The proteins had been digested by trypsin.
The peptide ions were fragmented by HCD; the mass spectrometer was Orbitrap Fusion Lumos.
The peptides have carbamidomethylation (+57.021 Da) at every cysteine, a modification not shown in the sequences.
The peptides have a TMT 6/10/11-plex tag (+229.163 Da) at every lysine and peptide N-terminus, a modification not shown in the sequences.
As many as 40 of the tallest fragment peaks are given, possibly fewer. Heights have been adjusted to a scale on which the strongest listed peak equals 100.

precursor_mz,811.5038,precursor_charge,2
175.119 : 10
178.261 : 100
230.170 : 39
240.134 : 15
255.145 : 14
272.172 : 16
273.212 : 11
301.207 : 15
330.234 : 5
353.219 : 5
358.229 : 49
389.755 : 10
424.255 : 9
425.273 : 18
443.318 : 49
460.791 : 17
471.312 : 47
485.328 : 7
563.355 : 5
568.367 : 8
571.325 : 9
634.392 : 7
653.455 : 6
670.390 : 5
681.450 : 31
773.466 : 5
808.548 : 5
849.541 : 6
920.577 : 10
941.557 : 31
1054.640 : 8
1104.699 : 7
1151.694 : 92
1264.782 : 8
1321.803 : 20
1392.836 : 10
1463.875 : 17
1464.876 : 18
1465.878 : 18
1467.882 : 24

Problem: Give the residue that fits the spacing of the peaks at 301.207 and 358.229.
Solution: The peaks are 57.022 apart, matching glycine (G) with residue mass 57.021.

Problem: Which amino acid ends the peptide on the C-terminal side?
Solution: The residue is arginine (R).

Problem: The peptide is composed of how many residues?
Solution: The peptide has 14 residues.

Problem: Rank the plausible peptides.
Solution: AGLPLPAALAFVPR, 99%

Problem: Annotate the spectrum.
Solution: 1151.694 [y_11], 443.318 [a_3], 358.229 [b_2], 471.312 [b_3], 230.170 [tag ion], 681.450 [b_5], 941.557 [y_9], 1321.803 [y_13], 272.172 [y_2], 240.134 [internal PAA], 301.207 [b_1], 255.145 [y_2-NH3], 273.212 [a_1], 920.577 [b_8], 175.119 [y_1], 571.325 [internal PAALAF], 424.255 [internal PAALA], 1264.782 [y_12], 568.367 [b_4], 1054.640 [y_10], 1104.699 [b_10], 849.541 [b_7], 653.455 [a_5], 353.219 [internal LPAA], 773.466 [y_7], 330.234 [a_2], 563.355 [internal PLPAAL]

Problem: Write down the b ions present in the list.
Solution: b1, b2, b3, b4, b5, b7, b8 and b10.

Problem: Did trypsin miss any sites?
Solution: None present.